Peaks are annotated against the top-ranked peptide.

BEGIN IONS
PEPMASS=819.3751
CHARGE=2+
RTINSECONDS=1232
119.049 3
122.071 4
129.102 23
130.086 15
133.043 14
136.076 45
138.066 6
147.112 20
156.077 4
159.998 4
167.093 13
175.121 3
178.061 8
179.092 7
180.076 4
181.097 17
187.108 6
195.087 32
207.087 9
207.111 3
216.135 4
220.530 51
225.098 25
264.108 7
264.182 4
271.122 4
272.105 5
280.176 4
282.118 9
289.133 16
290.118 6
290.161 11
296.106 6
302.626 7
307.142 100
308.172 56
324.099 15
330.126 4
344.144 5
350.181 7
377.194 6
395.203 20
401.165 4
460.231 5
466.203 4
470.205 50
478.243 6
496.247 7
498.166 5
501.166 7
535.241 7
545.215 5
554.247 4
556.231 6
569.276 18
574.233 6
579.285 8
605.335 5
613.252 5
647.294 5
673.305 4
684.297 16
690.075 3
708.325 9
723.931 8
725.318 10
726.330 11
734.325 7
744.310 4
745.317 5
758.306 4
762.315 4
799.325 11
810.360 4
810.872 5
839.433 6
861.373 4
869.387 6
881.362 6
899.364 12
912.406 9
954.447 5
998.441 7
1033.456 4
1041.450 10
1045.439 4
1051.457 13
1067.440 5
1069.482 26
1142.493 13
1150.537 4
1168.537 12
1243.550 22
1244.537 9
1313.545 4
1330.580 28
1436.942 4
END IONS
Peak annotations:
y1: 147.112
y2: 307.142
y3: 470.205
y4: 569.276
y5: 684.297
y6: 799.325
y7: 912.406
y8: 1041.450
y9: 1142.493
y10: 1243.550
y11: 1330.580
y12++: 734.325
b3: 308.172
b4: 395.203
b5: 496.247
b7: 726.330
b8: 839.433
b9: 954.447
b10: 1069.482
b10++: 535.241
b11: 1168.537
y1-H2O: 129.102
y1-NH3: 130.086
y2-H2O: 289.133
y2-NH3: 290.118
y11-NH3: 1313.545
y12-H2O++: 725.318
b3-H2O: 290.161
b4-H2O: 377.194
b5-H2O: 478.243
b6-H2O: 579.285
b7-H2O: 708.325
b10-H2O: 1051.457
b11-H2O: 1150.537
a3: 280.176
p-H2O++: 810.360
p-NH3++: 810.872
int(GH-CO): 167.093
int(GH): 195.087
int(HS-H2O): 207.087
int(HS): 225.098
int(GHS-H2O): 264.108
int(GHS): 282.118
int(YC(cam)-CO): 296.106
int(YC(cam)): 324.099
int(DDV): 330.126
int(LDD): 344.144
imm C(cam): 133.043
imm Y: 136.076
Ranked matches:
- IGHSTTELDDVYC(cam)K, 99%
Elemental formula: C69H108N18O26S | Theoretical neutral mass: 1636.7403 Da | Mass error: -2.8 ppm | Explained intensity: 72% | Bonds covered: 12 of 13 | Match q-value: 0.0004 | Source protein: Serine/threonine protein kinase VPS15, putative (PF3D7_0823000, Q8IB64) | Residues: 9-22 | Cleavage: one end was not made by the enzyme

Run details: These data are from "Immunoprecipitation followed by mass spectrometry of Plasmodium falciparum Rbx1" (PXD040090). This sample is of Plasmodium falciparum 3D7 origin. The proteins were cleaved with trypsin. Acquired on Q Exactive HF with HCD.